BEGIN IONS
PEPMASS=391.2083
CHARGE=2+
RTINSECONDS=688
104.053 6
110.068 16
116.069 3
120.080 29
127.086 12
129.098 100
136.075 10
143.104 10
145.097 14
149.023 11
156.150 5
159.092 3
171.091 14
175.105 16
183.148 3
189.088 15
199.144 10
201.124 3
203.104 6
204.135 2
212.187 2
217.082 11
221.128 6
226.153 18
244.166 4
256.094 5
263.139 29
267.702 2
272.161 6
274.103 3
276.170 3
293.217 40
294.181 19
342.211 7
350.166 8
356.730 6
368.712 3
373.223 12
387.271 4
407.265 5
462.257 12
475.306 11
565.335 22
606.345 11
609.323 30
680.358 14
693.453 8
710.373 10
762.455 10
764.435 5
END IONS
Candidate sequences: {"TDSALFK": "toss-up, 45%"}
Matched peaks: 294.181: y(2); 407.265: y(3); 565.335: y(5); 680.358: y(6); 217.082: b(2); 276.170: y(2)-H2O; 189.088: a(2); 120.080: immonium F

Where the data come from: Proteins were subjected to digestion with trypsin.